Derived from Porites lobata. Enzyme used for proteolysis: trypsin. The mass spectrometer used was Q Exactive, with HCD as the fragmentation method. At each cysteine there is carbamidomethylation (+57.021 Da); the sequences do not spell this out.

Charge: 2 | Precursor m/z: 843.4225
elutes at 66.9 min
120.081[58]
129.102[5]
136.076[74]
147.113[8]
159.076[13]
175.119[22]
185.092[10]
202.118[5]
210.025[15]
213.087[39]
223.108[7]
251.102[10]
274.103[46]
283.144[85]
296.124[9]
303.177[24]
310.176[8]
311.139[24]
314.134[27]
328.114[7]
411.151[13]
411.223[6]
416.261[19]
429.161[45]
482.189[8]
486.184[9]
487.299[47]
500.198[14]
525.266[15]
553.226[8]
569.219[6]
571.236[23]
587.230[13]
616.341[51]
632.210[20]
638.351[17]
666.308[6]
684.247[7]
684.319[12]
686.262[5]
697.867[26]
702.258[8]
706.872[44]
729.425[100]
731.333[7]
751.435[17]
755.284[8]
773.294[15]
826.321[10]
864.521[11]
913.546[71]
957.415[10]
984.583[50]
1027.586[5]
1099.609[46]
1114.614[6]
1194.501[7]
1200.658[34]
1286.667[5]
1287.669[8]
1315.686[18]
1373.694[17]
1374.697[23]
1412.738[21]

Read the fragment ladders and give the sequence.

Precursor at m/z 843.4225 and 2+, hence neutral mass 1684.830 Da.

The y ions, taken from the C-terminus, build up from water plus a proton (19.018):
y1 175.119: +156.101 = R
y2 303.177: +128.058 = Q
y3 416.261: +113.084 = L/I
y4 487.299: +71.038 = A
y5 616.341: +129.042 = E
y6 729.425: +113.084 = L/I
y8 913.546: +184.121 = a mass that would fit A + L/I
y9 984.583: +71.037 = A
y10 1099.609: +115.026 = D
y11 1200.658: +101.049 = T
y12 1315.686: +115.028 = D
y13 1412.738: +97.052 = P
MH+ - last y ion: 273.10 = a mass that would fit C(+57.02) + L/I, or S + W

b fragments, read from the N-terminus, starting with one proton (1.007):
b2 159.076: +158.069 = a mass that would fit A + S, or G + T
b3 274.103: +115.027 = D
b5 486.184: +212.081 = a mass that would fit D + P
b6 587.230: +101.046 = T
b7 702.258: +115.028 = D
b8 773.294: +71.036 = A
b10 957.415: +184.121 = a mass that would fit A + L/I

Putting the steps together: [158.069]DPDTDA[184.121]LEALQR. This is not a full sequence. I and L are not distinguished.

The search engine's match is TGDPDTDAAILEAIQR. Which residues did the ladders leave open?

- TG: calculated 158.069, observed 158.069
- AI: calculated 184.121, observed 184.121
Whole peptide: calculated 1684.827 Da, measured 1684.830.

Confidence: near certain, 99%
Peak identities: y(6) at 729.425; y(8) at 913.546; y(5) at 616.341; y(9) at 984.583; y(4) at 487.299; y(10) at 1099.609; b(3) at 274.103; internal-DPDT at 429.161; y(13)++ at 706.872; internal-DP at 213.087; y(11) at 1200.658; internal-PDT at 314.134; y(13)-H2O++ at 697.867; y(2) at 303.177; internal-PDTDAA at 571.236; y(1) at 175.119; y(13) at 1412.738; y(3) at 416.261; y(12) at 1315.686; b(8) at 773.294; internal-PDTDA at 500.198; b(6) at 587.230; b(2) at 159.076; internal-DP-CO at 185.092; b(9)-H2O at 826.321; b(10) at 957.415; internal-PDT-H2O at 296.124; b(5) at 486.184; b(7) at 702.258; b(8)-H2O at 755.284; internal-DPD at 328.114; b(7)-H2O at 684.247; b(6)-H2O at 569.219
Probably co-isolated: FYSGDSYIILNTYK, charge 2, m/z 842.42; its peaks: y(1) at 147.113; y(2) at 310.176; b(2) at 311.139; y(3) at 411.223; y(4) at 525.266; y(5) at 638.351; y(6) at 751.435; y(7) at 864.521; y(8) at 1027.586; y(9) at 1114.614; y(11) at 1286.667; y(12) at 1373.694